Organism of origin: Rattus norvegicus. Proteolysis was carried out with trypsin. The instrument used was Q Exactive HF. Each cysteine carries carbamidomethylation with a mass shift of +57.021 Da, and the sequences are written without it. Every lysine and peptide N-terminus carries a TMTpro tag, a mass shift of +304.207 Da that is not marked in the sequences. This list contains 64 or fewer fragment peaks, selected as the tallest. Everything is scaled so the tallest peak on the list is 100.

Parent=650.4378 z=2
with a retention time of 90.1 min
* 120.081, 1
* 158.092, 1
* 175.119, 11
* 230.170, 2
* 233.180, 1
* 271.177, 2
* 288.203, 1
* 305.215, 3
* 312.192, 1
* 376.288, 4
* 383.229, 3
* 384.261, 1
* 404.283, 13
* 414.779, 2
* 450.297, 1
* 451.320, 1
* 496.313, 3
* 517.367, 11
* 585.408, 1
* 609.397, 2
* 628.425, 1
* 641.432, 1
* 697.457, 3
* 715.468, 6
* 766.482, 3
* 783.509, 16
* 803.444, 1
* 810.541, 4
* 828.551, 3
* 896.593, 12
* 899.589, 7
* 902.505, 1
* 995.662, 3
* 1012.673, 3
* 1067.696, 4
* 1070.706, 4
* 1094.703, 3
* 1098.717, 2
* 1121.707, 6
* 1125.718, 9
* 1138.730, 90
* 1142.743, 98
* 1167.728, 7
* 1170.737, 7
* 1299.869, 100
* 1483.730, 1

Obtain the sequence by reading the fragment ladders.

For precursor m/z 650.4378 and charge 2+: neutral mass 1298.861 Da.

y ladder as read from the C-terminus, with water plus a proton (19.018) as the base:
y1 175.119: +156.101 = R
y2 288.203: +113.084 = L/I
y? 585.408: +297.205 = a stretch of undetermined residues
y? 783.509: +198.101 = possibly P + T
y? 896.593: +113.084 = L/I
Spacing between the final y ion and MH+: 403.28 = V with the terminal +304.21

Reading the b ions from the N-terminus, with a proton (1.007) as the start:
b1 404.283: +403.276 = V with the terminal +304.21
b2 517.367: +113.084 = L/I
b4 715.468: +198.101 = possibly P + T
b5 828.551: +113.083 = L/I
b6 899.589: +71.038 = A
b7 1012.673: +113.084 = L/I
(MH+ - H2O) less the final b ion: 269.18 = possibly L/I + R

Sequence with mass gaps: VL[198.101 Da]LALLR. Each L may be isoleucine.

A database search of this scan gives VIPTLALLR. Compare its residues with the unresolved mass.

198.101: PT, 198.100 by calculation
The peptide's calculated mass is 1298.861 Da.

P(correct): 99%
Explained peaks: 158.092 is y1-NH3 | 175.119 is y1 | 271.177 is y2-NH3 | 288.203 is y2 | 305.215 is intact tag | 312.192 is internal IPT | 376.288 is a1 | 383.229 is internal PTLA | 384.261 is y3-NH3 | 404.283 is b1 | 496.313 is internal PTLAL | 517.367 is b2 | 585.408 is y5 | 609.397 is internal PTLALL | 641.432 is prec-H2O²⁺ | 697.457 is b4-H2O | 715.468 is b4 | 766.482 is y7-NH3 | 783.509 is y7 | 810.541 is b5-H2O | 828.551 is b5 | 896.593 is y8 | 899.589 is b6 | 1012.673 is b7 | 1299.869 is prec